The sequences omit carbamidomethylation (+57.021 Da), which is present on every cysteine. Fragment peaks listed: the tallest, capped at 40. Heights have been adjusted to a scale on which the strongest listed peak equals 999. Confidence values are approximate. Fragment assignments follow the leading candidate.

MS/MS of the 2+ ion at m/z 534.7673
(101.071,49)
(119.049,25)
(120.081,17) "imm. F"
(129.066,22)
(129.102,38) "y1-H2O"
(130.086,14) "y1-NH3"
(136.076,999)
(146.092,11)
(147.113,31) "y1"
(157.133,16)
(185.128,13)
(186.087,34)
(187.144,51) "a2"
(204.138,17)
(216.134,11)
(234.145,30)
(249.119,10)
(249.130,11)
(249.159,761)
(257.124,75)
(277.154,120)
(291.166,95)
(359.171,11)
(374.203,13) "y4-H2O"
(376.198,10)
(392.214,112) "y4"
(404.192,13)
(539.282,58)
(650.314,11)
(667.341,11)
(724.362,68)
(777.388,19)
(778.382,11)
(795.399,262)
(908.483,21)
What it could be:
* TIEFADGSTK (confidence 60%)
* IEVDSFSGSK (confidence 10%)
More than one peptide fits the precursor and some of the fragments.

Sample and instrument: The sample comes from Candida albicans. The sample: material: isolated mitochondria; extract: FASP trypsin digest. Protein cleavage by trypsin. Mass spectrometer LTQ Orbitrap Elite, fragmentation HCD.